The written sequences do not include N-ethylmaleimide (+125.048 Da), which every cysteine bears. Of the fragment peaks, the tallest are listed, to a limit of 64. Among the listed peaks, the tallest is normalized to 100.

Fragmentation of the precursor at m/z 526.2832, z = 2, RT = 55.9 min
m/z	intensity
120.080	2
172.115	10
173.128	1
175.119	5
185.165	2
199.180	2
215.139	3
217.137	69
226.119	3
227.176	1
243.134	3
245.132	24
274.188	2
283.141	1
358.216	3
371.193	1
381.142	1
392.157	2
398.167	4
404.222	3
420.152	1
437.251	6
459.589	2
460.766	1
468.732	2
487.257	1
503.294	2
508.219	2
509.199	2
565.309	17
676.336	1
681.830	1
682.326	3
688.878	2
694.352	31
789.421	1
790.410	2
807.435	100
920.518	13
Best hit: MILEQYVR (almost certain, 99%)
PTMs: none | Calculated monoisotopic mass: 1050.5532 Da | Share of listed intensity explained: 87% | Bonds covered: 7 of 7 | Neutral mass: 1050.552 Da | Order not shown by the fragments: none
Peaks accounted for: y1 = 175.119 | y2 = 274.188 | y3 = 437.251 | y4 = 565.309 | y5 = 694.352 | y6 = 807.435 | y6++ = 404.222 | y7 = 920.518 | y7++ = 460.766 | b2 = 245.132 | b3 = 358.216 | b4 = 487.257 | y5-H2O = 676.336 | y6-H2O = 789.421 | y6-NH3 = 790.410 | a2 = 217.137 | internal-IL-CO = 199.180 | internal-LE-CO = 215.139 | internal-IL = 227.176 | internal-LE = 243.134 | internal-LEQ = 371.193

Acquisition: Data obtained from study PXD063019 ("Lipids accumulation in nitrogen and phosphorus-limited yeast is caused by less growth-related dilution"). The study's record names Yarrowia lipolytica and Rhodotorula toruloides. Recorded for this sample: strain: IFO0880; material: cells; method: label-free data-dependent acquisition, Orbitrap Fusion Lumos. enzyme=trypsin. Fragmentation was done with HCD.